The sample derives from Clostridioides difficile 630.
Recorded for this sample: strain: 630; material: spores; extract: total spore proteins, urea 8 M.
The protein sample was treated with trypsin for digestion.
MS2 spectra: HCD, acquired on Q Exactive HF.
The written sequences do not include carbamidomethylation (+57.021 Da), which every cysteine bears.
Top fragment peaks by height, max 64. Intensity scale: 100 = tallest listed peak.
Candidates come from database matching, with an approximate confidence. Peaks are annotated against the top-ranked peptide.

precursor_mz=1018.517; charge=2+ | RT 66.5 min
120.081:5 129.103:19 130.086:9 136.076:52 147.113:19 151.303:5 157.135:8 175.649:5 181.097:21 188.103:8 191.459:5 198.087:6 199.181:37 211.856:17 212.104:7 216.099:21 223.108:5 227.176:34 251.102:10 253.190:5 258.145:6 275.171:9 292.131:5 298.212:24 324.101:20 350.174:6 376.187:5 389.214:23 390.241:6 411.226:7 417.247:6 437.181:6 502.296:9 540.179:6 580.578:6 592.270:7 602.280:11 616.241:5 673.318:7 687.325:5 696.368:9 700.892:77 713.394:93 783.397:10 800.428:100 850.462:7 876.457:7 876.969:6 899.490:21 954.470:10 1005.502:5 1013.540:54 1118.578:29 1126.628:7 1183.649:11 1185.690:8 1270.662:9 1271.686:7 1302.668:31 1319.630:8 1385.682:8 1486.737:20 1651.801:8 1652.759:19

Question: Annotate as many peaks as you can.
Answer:
ion	m/z
y1	147.113
y2	275.171
y3	389.214
y4	502.296
y6	713.394
y7	800.428
y8	899.490
y9	1013.540
y10	1126.628
y11	1183.649
y12	1270.662
y13	1385.682
y14	1486.737
b2	227.176
b3	390.241
y1-H2O	129.103
y1-NH3	130.086
y2-NH3	258.145
y6-NH3	696.368
y7-NH3	783.397
a2	199.181
int. PN	212.104
int. YC	324.101
int. YCTD	540.179
imm(Y)	136.076

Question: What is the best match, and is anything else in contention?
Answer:
  LLYCTDSGINVSPNLNQK 0.90

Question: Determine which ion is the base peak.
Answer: m/z 800.428 is assigned as y7, that is, the last 7 residues (SPNLNQK), charge 1+.